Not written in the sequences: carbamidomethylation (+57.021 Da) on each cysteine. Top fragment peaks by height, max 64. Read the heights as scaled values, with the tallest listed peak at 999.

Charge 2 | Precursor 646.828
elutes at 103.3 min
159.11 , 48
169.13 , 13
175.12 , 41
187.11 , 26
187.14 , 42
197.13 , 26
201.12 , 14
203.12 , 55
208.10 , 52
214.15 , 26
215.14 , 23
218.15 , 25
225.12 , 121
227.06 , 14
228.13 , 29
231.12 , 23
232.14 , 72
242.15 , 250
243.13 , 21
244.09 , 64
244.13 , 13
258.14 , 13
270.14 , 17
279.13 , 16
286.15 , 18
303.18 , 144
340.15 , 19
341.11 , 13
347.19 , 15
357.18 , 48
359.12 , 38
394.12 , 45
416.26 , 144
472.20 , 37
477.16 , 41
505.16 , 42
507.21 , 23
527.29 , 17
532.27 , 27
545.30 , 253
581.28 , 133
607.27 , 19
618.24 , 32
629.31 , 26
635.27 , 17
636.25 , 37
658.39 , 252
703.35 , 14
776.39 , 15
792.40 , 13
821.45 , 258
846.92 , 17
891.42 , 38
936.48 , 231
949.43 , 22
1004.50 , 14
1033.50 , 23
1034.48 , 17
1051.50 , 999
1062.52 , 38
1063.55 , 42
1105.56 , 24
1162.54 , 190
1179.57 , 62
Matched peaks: {"175.12": "y1", "232.14": "y2", "303.18": "y3", "416.26": "y4", "545.30": "y5", "658.39": "y6", "821.45": "y7", "936.48": "y8", "1051.50": "y9", "1179.57": "y10", "242.15": "b2", "357.18": "b3", "472.20": "b4", "635.27": "b5", "286.15": "y3-NH3", "527.29": "y5-H2O", "1033.50": "y9-H2O", "1034.48": "y9-NH3", "1162.54": "y10-NH3", "581.28": "y10-H2O++", "225.12": "b2-NH3", "340.15": "b3-NH3", "618.24": "b5-NH3", "214.15": "a2", "607.27": "a5", "215.14": "LE-CO internal", "243.13": "LE internal", "244.09": "QD internal", "359.12": "QDD internal", "394.12": "DDY internal", "507.21": "DDYL internal"}
Shortlist:
1) LQDDYLEIAGR | 99%
Modified residues: none; Formula: C56H89N15O20; Theoretical neutral mass: 1291.6408 Da; Matched intensity: 81%; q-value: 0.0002; Protein match: Thiazole synthase (thiG, O67926); Location: 8-18; Taxon: Aquifex aeolicus

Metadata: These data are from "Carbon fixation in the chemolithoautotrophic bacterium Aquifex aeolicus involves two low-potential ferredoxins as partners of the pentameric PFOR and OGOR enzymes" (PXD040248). The biological source of the sample is Aquifex aeolicus. Experimental condition: strain: VF5; material: cells; medium: SME mineral medium with thiosulfate under H2/CO2; time: late exponential phase; extract: total protein extract (5% SDS), S-Trap digestion. The protease here was trypsin. Instrument: Q Exactive; fragmentation: HCD.